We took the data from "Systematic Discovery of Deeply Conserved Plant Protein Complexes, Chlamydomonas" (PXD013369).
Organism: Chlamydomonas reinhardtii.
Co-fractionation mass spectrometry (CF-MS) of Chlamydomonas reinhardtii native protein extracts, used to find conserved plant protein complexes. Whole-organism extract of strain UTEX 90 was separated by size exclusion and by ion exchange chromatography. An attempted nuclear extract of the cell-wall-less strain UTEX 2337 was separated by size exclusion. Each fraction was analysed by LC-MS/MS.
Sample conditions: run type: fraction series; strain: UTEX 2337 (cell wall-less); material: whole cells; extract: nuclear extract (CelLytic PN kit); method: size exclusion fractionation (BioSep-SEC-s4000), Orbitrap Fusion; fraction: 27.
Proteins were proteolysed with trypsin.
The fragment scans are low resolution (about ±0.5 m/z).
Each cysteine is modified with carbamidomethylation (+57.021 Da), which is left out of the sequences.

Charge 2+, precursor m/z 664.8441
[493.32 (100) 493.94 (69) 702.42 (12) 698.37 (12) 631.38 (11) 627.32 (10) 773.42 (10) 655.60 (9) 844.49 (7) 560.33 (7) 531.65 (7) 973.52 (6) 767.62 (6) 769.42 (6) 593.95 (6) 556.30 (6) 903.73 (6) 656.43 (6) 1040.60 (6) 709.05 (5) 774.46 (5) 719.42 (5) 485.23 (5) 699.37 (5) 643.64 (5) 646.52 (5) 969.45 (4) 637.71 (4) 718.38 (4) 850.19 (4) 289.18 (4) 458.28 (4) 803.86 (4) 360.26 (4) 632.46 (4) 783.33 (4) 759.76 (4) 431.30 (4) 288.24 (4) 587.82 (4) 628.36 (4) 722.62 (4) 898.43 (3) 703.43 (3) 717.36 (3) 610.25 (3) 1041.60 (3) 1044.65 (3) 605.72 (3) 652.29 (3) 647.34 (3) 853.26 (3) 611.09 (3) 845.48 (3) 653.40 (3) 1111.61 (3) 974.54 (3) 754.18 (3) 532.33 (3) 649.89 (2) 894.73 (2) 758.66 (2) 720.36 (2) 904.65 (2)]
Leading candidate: AAAAAEAAAAEAAAAK, probability 99%
Modifications: none | Precursor error: +0.3 ppm | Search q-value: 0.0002 | Protein match: SAP domain-containing protein (CHLRE_03g204950v5, A0A2K3DZ41) | Protein positions: 327-342 | Organism: Chlamydomonas reinhardtii | Precursor neutral mass: 1327.674 Da
Matched peaks:
y3: 289.18
y4: 360.26
y5: 431.30
y6: 560.33
y7: 631.38
y8: 702.42
y9: 773.42
y10: 844.49
y11: 973.52
y12: 1044.65
b6: 485.23
b7: 556.30
b8: 627.32
b9: 698.37
b10: 769.42
b11: 898.43
b12: 969.45
b13: 1040.60
b14: 1111.61
precursor-H2O²⁺: 655.60
b8+i: 628.36
y7+i: 632.46
b9+i: 699.37
y8+i: 703.43
y9+i: 774.46
y10+i: 845.48
y11+i: 974.54
b13+i: 1041.60